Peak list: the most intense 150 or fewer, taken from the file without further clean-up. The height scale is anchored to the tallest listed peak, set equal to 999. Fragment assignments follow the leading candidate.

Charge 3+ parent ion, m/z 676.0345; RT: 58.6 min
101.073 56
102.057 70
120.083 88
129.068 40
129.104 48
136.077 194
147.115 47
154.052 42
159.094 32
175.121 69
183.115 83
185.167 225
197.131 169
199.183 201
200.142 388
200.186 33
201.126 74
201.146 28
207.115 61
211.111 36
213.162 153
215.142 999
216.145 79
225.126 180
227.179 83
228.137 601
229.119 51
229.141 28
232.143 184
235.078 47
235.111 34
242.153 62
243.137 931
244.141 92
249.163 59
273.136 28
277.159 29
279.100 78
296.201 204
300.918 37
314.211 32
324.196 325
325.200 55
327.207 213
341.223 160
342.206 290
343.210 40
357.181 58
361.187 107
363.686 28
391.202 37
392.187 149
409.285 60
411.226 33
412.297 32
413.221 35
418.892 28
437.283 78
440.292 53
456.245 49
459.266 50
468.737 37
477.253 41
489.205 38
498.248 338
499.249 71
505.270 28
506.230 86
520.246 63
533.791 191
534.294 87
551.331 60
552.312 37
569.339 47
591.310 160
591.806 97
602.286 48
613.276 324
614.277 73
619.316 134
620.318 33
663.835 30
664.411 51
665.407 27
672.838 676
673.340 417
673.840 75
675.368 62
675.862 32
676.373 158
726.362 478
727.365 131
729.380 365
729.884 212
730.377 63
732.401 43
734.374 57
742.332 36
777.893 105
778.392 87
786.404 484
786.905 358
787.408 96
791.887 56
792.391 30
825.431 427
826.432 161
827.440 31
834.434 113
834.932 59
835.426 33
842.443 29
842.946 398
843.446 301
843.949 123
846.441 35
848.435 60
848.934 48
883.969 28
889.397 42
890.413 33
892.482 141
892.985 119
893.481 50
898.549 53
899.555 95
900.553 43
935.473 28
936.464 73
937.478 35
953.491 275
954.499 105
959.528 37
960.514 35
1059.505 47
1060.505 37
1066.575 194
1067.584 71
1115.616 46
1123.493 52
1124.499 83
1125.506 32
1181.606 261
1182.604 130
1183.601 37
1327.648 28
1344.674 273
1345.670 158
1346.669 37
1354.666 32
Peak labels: 175.12 = y1 +R, 232.14 = y2 +G, 361.19 = y3 +E, 498.25 = y4 +H, 613.28 = y5 +D, 726.36 = y6 +I, 363.69 = y6++, 825.43 = y7 +V, 413.22 = y7++, 953.49 = y8 +Q, 477.25 = y8++, 1066.58 = y9 +L, 533.79 = y9++, 1181.61 = y10 +D, 591.31 = y10++, 1344.67 = y11 +Y, 672.84 = y11++, 729.38 = y12++ +I, 786.40 = y13++ +N, 842.95 = y14++ +L, 892.48 = y15++ +V, 243.14 = b2 +EL, 342.21 = b3 +V, 569.34 = b5 +LN, 960.51 = b8 +IYD, 935.47 = y8-H2O, 936.46 = y8-NH3, 468.74 = y8-NH3++, 1327.65 = y11-NH3, 663.84 = y11-H2O++, 777.89 = y13-NH3++, 834.43 = y14-NH3++, 883.97 = y15-NH3++, 225.13 = b2-H2O, 324.20 = b3-H2O, 437.28 = b4-H2O, 552.31 = b5-NH3, 664.41 = b6-H2O, 102.06 = a1, 215.14 = a2, 314.21 = a3, 185.17 = int. LV-CO, 200.14 = int. LN-CO, 201.13 = int. DL-CO, 213.16 = int. LV, 228.14 = int. LN, 229.12 = int. DL, 242.15 = int. LQ, 249.16 = int. IY-CO, 277.16 = int. IY, 279.10 = int. YD, 327.21 = int. VLN, 341.22 = int. LNI, 357.18 = int. DLQ, 391.20 = int. NIY, 392.19 = int. IYD, 440.29 = int. LVLN, 505.27 = int. IYDL, 506.23 = int. NIYD, 520.25 = int. YDLQ, 101.07 = Q immonium, 136.08 = Y immonium, 201.15 = int. LN-CO isotope, 216.15 = a2 isotope, 229.14 = int. LN isotope, 244.14 = b2 isotope, 325.20 = b3-H2O isotope, 343.21 = b3 isotope, 499.25 = y4 isotope, 534.29 = y9++ isotope, 614.28 = y5 isotope, 673.34 = y11++ isotope, 673.84 = y11++ 2nd isotope, 727.37 = y6 isotope, 729.88 = y12++ isotope, 778.39 = y13-NH3++ isotope, 786.91 = y13++ isotope, 787.41 = y13++ 2nd isotope, 826.43 = y7 isotope, 827.44 = y7 2nd isotope, 834.93 = y14-NH3++ isotope, 835.43 = y14-NH3++ 2nd isotope, 843.45 = y14++ isotope, 843.95 = y14++ 2nd isotope, 892.99 = y15++ isotope, 893.48 = y15++ 2nd isotope, 954.50 = y8 isotope, 1067.58 = y9 isotope, 1182.60 = y10 isotope, 1183.60 = y10 2nd isotope, 1345.67 = y11 isotope, 1346.67 = y11 2nd isotope
Suggested sequence: ELVLNIYDLQVIDHEGR 0.99
PTMs: none | Calculated mass: 2025.0531 Da | Precursor error: +14.1 ppm | Intensity explained: 82% | Cleavages seen: 15 of 16 | Observed mass: 2025.082 Da | Order not shown by the fragments: E1-L2

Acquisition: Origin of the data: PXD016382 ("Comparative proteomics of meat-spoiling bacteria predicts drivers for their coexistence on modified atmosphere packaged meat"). The sample: material: bacterial cells; medium: meat simulation medium; time: exponential growth phase. The peptides come from proteins digested with trypsin. Fragment spectra were generated by HCD and measured on Q Exactive HF-X.